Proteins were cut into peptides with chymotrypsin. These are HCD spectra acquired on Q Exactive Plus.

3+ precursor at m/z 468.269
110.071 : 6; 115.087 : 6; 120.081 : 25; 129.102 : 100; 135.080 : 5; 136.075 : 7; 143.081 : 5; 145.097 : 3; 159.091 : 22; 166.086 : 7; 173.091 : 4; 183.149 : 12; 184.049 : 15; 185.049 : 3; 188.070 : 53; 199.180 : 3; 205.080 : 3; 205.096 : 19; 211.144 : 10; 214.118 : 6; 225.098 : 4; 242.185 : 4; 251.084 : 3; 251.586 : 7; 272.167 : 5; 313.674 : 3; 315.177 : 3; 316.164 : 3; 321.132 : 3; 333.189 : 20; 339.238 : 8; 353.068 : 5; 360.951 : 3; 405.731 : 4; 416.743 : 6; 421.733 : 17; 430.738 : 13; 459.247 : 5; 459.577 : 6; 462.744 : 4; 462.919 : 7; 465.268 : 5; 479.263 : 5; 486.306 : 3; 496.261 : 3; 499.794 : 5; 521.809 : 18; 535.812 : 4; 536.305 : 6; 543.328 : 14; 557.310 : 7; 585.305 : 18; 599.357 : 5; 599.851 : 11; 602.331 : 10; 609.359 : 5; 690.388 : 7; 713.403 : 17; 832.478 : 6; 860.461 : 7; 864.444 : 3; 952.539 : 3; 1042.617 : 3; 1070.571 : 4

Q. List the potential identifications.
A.
  TARQGAKFPIKW, almost certain

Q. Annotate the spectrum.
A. {"y1": 205.096, "y2": 333.189, "y4": 543.328, "y4^2": 272.167, "y5": 690.388, "b2": 173.091, "b6": 585.305, "b7": 713.403, "b8": 860.461, "b8^2": 430.738, "b9^2": 479.263, "b10^2": 535.812, "b11^2": 599.851, "y2-H2O": 315.177, "y2-NH3": 316.164, "y8-NH3^2": 465.268, "b5-H2O": 496.261, "b8-H2O^2": 421.733, "a2": 145.097, "a6": 557.310, "a8": 832.478, "PIK internal": 339.238, "KFPI internal": 486.306, "immonium F": 120.081, "immonium W": 159.091}

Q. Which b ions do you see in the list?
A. b2, b6, b7, b8, b9, b10 and b11.

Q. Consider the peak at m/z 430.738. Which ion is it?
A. mz=430.738; ion=b8^2; description=the first 8 residues (TARQGAKF), charge 2+

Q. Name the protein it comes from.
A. Tyrosine-protein kinase Yes (YES1, P07947), residues 427 to 438; it is shared, with other genes numbering 2.

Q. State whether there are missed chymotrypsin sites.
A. None were missed.